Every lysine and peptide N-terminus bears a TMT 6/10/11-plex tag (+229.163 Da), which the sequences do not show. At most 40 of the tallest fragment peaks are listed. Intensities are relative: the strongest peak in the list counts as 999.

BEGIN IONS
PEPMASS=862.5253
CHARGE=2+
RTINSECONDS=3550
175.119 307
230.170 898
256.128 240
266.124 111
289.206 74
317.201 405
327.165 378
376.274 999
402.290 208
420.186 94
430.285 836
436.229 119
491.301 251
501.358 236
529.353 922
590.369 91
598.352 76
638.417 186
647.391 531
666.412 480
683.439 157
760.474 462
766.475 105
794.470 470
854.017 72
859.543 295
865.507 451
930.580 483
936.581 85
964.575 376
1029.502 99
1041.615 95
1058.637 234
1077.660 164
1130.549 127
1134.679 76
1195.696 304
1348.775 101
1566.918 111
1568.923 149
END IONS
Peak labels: 376.274 -> y1, 491.301 -> y2, 590.369 -> y3, 647.391 -> y4, 760.474 -> y5, 859.543 -> y6, 930.580 -> y7, 1058.637 -> y8, 1195.696 -> y9, 598.352 -> y9++, 317.201 -> b1, 430.285 -> b2, 529.353 -> b3, 666.412 -> b4, 794.470 -> b5, 865.507 -> b6, 964.575 -> b7, 1077.660 -> b8, 1134.679 -> b9, 1348.775 -> b11, 1041.615 -> y8-NH3, 289.206 -> a1, 402.290 -> a2, 501.358 -> a3, 638.417 -> a4, 766.475 -> a5, 936.581 -> a7, 854.017 -> precursor-NH3++, 266.124 -> int. HQ, 436.229 -> int. VHQA, 230.170 -> whole tag
Matches:
  SLVHQAVLGVDK - near certain, 99%
Explained intensity: 86% | Bond coverage: 11 of 11 | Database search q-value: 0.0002 | Neutral mass: 1723.036 Da | Residues whose order the peaks leave open: none

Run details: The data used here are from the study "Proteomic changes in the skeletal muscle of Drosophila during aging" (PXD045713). This one is from Drosophila melanogaster. The sample: run type: fraction series; strain: w1118; material: thorax (skeletal muscle), male; mixed conditions: age 1 week and 8 weeks; fraction: 5. The protease used was trypsin. Recorded with HCD fragmentation (instrument: Orbitrap Fusion).